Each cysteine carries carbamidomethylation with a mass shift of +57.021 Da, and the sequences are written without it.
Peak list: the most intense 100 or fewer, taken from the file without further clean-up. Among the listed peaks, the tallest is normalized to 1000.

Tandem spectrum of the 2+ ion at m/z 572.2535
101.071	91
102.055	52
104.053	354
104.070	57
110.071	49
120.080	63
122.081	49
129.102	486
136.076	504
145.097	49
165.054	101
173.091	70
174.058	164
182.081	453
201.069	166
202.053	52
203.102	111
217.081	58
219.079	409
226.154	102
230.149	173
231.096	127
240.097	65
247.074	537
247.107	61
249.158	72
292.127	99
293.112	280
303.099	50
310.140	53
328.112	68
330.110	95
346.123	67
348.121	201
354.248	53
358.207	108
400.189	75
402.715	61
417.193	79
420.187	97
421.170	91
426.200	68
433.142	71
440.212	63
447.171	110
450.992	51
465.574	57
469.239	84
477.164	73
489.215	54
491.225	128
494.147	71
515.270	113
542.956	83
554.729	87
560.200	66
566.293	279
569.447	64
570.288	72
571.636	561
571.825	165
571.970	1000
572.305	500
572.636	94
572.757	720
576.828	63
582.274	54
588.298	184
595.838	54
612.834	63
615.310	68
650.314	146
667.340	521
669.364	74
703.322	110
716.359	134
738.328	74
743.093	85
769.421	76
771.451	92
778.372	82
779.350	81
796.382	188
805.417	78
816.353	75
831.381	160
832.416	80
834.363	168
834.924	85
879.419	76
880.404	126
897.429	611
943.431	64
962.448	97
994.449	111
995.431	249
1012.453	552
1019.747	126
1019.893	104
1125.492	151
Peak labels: 897.429 is y7, 1012.453 is y8, 247.074 is b2, 667.340 is y5, 136.076 is immonium Y, 182.081 is y1, 219.079 is a2, 104.053 is immonium M, 293.112 is y2-NH3, 566.293 is y4, 995.431 is y8-NH3, 348.121 is b3, 796.382 is y6, 230.149 is int(TK), 834.363 is b7, 650.314 is y5-NH3, 231.096 is int(TE), 880.404 is y7-NH3, 203.102 is int(TE-CO), 994.449 is y8-H2O, 447.171 is int(DTET), 358.207 is int(TKQ), 292.127 is y2-H2O, 420.187 is y3-H2O, 330.110 is b3-H2O, 421.170 is y3-NH3, 101.071 is immonium Q, 778.372 is y6-H2O, 779.350 is y6-NH3, 879.419 is y7-H2O, 816.353 is b7-H2O, 477.164 is b4, 328.112 is int(DTE-H2O), 346.123 is int(DTE), 560.200 is b5-H2O, 440.212 is y7-H2O++, 217.081 is int(DT), 310.140 is y2, 102.055 is immonium E
Possible sequences:
1. MDTETKQQY: 0.99
Chemical formula: C47H74N12O19S | Calculated monoisotopic mass: 1142.4914 Da | Cleavages seen: 7 of 8 | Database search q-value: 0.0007 | Protein: Exportin-4 (XPO4, Q9C0E2) | Order not fixed by the main ion series: K6-Q7

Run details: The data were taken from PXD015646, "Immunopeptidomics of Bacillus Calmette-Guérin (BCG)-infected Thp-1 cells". These are peptides measured without any protease digest. Acquired on Orbitrap Fusion Lumos.